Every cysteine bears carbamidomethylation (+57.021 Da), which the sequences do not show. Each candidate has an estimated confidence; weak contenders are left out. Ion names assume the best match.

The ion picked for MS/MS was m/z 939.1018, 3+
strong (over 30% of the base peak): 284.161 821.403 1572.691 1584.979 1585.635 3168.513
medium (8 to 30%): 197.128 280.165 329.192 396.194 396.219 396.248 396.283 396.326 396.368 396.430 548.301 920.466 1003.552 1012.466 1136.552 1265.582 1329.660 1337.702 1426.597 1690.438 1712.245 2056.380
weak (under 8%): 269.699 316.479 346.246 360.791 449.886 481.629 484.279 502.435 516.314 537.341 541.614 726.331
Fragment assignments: 346.25 is y3 +AKK; 548.30 is y5 +SD; 821.40 is y8 +GSE; 920.47 is y9 +V; 1136.55 is y11 +TD; 1265.58 is y12 +E; 1572.69 is y14 +FC; 284.16 is b3 +SPV; 484.28 is b5 +LS
Peptide matches: {"SPVLSELGSNCVFCETDVGSESDAKK": "high, 90%"}
Modifications: only the fixed ones; Calculated mass: 2814.2688 Da; Precursor error: +5.2 ppm; Intensity explained: 27%; Cleavages seen: 9 of 25; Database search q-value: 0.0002

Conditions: Sample: Schistosoma mansoni. The protein sample was treated with trypsin for digestion. Acquired on Q Exactive HF.